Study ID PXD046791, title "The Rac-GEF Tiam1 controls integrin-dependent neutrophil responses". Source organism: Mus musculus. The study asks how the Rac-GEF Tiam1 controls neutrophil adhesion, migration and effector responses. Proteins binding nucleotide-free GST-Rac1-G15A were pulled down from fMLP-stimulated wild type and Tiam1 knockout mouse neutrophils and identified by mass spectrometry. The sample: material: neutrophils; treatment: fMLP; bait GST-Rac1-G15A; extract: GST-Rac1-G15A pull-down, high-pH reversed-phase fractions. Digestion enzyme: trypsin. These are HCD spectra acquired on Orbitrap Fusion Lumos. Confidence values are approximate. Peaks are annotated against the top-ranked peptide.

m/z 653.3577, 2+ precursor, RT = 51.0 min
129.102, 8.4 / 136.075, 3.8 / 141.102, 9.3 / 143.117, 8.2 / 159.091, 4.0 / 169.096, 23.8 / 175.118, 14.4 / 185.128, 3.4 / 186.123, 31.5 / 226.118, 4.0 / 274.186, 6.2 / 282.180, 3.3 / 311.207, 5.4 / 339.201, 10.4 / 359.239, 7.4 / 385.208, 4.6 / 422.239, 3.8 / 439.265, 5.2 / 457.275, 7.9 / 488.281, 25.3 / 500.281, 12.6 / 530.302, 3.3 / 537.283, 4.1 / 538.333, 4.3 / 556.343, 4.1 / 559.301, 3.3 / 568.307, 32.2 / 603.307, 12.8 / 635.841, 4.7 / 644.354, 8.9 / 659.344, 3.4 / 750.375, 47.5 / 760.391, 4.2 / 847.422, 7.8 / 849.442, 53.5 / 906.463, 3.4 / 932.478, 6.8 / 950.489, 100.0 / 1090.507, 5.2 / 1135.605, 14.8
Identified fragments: 143.117 -> a2, 175.118 -> y1, 185.128 -> int(AI), 339.201 -> b3-NH3, 359.239 -> y3, 439.265 -> b4-H2O, 457.275 -> b4, 488.281 -> y4, 538.333 -> b5-H2O, 556.343 -> b5, 559.301 -> y9-H2O^2, 568.307 -> y9^2, 603.307 -> y5, 644.354 -> precursor-H2O^2, 750.375 -> y6, 849.442 -> y7, 932.478 -> y8-H2O, 950.489 -> y8, 1135.605 -> y9
Peptide call: GLK[Carbamidomethyl]TVFDEAIR (0.90)
Formula: C58H96N16O18
Precursor error: -6.1 ppm
Explained intensity: 70%
Bonds covered: 8 of 10
Observed mass: 1304.701 Da
Stretches of unproven order: G1-L2, A9-I10